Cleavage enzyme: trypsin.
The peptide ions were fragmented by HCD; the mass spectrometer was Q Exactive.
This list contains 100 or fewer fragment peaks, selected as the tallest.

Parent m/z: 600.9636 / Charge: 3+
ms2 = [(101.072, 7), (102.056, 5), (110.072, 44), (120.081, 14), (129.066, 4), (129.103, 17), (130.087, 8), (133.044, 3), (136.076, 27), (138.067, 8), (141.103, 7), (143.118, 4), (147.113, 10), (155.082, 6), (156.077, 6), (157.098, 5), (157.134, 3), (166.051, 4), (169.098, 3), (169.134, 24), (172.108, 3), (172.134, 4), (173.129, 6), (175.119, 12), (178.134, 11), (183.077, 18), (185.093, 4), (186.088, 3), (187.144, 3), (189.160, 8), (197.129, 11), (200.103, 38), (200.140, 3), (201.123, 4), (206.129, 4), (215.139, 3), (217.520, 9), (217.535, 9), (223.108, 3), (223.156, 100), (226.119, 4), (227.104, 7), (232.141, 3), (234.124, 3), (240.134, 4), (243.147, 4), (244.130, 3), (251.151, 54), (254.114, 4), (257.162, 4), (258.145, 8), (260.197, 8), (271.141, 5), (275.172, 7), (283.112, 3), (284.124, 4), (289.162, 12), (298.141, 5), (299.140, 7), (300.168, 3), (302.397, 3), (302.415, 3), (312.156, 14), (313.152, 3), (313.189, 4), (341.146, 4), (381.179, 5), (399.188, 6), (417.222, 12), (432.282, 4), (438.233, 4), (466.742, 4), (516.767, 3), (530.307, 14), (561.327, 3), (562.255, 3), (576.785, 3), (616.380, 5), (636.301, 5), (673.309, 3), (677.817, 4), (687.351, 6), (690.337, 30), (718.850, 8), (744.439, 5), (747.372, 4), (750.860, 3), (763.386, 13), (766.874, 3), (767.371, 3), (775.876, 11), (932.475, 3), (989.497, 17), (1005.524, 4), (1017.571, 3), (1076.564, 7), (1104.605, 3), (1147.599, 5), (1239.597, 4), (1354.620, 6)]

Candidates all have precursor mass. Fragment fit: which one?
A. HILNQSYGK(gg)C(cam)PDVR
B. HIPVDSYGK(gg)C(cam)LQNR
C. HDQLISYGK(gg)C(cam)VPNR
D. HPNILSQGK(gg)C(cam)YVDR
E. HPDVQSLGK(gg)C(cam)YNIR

B, which is HIPVDSYGK(gg)C(cam)LQNR. Matching b and y ions: 3 for A, 15 for B, 3 for C, 1 for D and 2 for E.

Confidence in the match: 0.99
Annotated peaks:
| m/z | ion |
|---|---|
| 101.072 | imm(Q) |
| 110.072 | imm(H) |
| 133.044 | imm(C(cam)) |
| 136.076 | imm(Y) |
| 169.134 | int PV-CO |
| 175.119 | y1 |
| 197.129 | int PV |
| 223.156 | a2 |
| 251.151 | b2 |
| 289.162 | y2 |
| 300.168 | int GK(gg) |
| 312.156 | int PVD |
| 399.188 | int PVDS |
| 417.222 | y3 |
| 466.742 | y6++ |
| 530.307 | y4 |
| 562.255 | int PVDSY |
| 576.785 | y8++ |
| 636.301 | b10++ |
| 673.309 | y5-NH3 |
| 677.817 | y10++ |
| 690.337 | y5 |
| 766.874 | y12-H2O++ |
| 767.371 | y12-H2O++ isotope |
| 775.876 | y12++ |
| 932.475 | y6 |
| 989.497 | y7 |
| 1239.597 | y9 |
| 1354.620 | y10 |